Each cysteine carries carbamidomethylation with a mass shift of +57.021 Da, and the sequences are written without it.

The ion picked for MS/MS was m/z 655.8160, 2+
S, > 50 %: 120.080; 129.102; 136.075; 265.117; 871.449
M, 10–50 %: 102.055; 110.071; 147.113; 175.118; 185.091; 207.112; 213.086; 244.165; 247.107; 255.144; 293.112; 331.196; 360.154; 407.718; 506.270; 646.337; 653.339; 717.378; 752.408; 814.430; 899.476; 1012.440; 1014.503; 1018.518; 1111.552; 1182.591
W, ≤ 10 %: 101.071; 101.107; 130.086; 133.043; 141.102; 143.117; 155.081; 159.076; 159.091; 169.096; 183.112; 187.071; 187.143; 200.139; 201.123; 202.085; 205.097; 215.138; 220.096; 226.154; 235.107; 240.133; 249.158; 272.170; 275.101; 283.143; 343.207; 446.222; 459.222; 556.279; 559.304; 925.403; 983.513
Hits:
- EYFGPASLDSPK: confident
PTMs: none | Molecular formula: C60H87N13O20 | Cleavages seen: 10 of 11 | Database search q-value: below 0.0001 | Order not fixed by the main ion series: E1-Y2
Assignments:
* 147.113 = y1
* 244.165 = y2
* 331.196 = y3
* 446.222 = y4
* 559.304 = y5
* 646.337 = y6
* 717.378 = y7
* 814.430 = y8
* 407.718 = y8++
* 871.449 = y9
* 1018.518 = y10
* 293.112 = b2
* 129.102 = y1-H2O
* 130.086 = y1-NH3
* 226.154 = y2-H2O
* 275.101 = b2-H2O
* 102.055 = a1
* 265.117 = a2
* 141.102 = internal-PA-CO
* 155.081 = internal-GP
* 159.076 = internal-AS
* 169.096 = internal-PA
* 183.112 = internal-SL-H2O
* 185.091 = internal-SP
* 201.123 = internal-SL
* 205.097 = internal-FG
* 101.107 = K immonium
* 120.080 = F immonium
* 136.075 = Y immonium
Likely also present: KAPDFVFYAPR, 2+, precursor 655.85. Ions: y1 175.118, b2 200.139, y2 272.170, y3 343.207, y4 506.270, y5 653.339, y6 752.408, y7 899.476, y8 1014.503, y9 1111.552, y10 1182.591

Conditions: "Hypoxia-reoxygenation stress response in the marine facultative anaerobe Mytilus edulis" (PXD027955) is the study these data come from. The sample material stems from Mytilus edulis. Sample conditions: material: digestive gland mitochondria; extract: phosphoprotein enrichment; treatment: normoxic control. The proteins underwent trypsin digestion. Analysis was carried out on Q Exactive.